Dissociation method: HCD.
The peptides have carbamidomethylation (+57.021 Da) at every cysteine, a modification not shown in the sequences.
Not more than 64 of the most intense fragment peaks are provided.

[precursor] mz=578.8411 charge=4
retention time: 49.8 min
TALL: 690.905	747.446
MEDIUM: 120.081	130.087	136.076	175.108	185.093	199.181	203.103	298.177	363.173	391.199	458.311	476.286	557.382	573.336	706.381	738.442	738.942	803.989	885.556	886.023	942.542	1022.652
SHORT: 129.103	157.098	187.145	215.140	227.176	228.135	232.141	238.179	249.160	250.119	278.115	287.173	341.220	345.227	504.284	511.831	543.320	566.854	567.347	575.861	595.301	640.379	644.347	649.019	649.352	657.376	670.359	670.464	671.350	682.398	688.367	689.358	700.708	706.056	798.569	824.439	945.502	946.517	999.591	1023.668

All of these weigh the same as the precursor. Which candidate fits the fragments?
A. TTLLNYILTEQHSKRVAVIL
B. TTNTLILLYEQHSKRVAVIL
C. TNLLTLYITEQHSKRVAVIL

TTLLNYILTEQHSKRVAVIL (A). Matches (b and y ions) = 12 for A, 7 for B and 9 for C.

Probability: 0.99
Ion assignments:
mz,ion
747.446,y13(2+)
690.905,y12(2+)
803.989,y14(2+)
136.076,immonium Y
175.108,a2
942.542,y16(2+)
203.103,b2
298.177,b3-H2O
706.381,b6
738.942,y13-H2O(2+) M+1
391.199,LNY internal
738.442,y13-H2O(2+)
185.093,b2-H2O
1022.652,y9
250.119,NY-CO internal
640.379,y11(2+)
228.135,LN internal
670.464,y6
567.347,y10-NH3(2+)
511.831,y9(2+)
341.220,LLN internal
227.176,y2-H2O
566.854,y10-H2O(2+)
278.115,NY internal
187.145,TL-CO internal
504.284,LLNY internal
215.140,TL internal
689.358,b6-NH3
543.320,b5
688.367,b6-H2O
575.861,y10(2+)